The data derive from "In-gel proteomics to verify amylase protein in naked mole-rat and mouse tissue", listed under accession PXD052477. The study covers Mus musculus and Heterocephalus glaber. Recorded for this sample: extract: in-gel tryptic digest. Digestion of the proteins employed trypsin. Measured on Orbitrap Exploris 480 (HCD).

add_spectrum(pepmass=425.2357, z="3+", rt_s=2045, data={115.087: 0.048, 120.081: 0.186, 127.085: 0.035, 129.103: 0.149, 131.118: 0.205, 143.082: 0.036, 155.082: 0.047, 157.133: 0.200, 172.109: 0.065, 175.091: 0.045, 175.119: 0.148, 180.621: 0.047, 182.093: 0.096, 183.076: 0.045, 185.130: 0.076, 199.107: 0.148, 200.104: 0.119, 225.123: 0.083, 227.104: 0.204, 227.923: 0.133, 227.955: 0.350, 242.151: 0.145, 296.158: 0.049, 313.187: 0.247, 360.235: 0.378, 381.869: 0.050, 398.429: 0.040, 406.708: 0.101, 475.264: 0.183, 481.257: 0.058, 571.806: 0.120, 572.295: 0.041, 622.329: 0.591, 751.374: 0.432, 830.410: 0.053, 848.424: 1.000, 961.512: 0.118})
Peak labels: 848.42 y(7), 622.33 y(5), 751.37 y(6), 360.24 y(3), 313.19 b(3), 227.10 int. PE, 157.13 int. AL-CO, 120.08 Imm-F, 475.26 y(4), 199.11 int. PE-CO, 175.12 y(1), 242.15 b(2), 571.81 y(10)-H2O(2+), 200.10 int. QA, 961.51 y(8), 225.12 b(2)-NH3, 185.13 int. AL, 172.11 y(3)-NH3(2+), 481.26 y(8)(2+), 830.41 y(7)-H2O, 296.16 b(3)-NH3, 180.62 y(3)(2+), 572.30 y(10)-NH3(2+)
Proposed sequence: IQALPEFDGKR
Assignment confidence: firm
Modifications: none
Chemical formula: C57H92N16O17
Theoretical neutral mass: 1272.6826 Da
Precursor error: +2.1 ppm
Share of listed intensity explained: 77%
Cleavages seen: 8 of 10
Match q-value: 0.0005
Measured neutral mass: 1272.685 Da
Termini: one end was not made by the enzyme